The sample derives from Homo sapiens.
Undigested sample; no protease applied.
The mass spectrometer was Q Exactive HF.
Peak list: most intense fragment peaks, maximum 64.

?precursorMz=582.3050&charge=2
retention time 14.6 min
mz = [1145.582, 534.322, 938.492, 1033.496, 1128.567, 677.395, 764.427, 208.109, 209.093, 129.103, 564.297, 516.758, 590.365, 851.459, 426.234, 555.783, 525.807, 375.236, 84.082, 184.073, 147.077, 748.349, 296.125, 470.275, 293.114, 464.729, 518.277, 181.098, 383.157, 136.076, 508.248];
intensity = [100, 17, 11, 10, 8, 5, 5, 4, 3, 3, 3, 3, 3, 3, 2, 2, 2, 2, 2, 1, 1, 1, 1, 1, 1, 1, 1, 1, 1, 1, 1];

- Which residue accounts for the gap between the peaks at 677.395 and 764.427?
  Gap: 87.032 | Match: serine (S) | Residue mass: 87.032

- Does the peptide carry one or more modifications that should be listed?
  No reportable modification.

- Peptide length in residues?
  Length: 11 residues.

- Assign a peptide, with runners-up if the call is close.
    QPSSSSSKRSL, 99%

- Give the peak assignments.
  84.082  imm K-NH3
208.109  b2-H2O
209.093  b2-NH3
296.125  b3-NH3
375.236  y3
383.157  b4-NH3
426.234  y8++
464.729  b9-NH3++
508.248  b10-NH3++
516.758  b10++
518.277  y10++
590.365  y5
677.395  y6
764.427  y7
851.459  y8
938.492  y9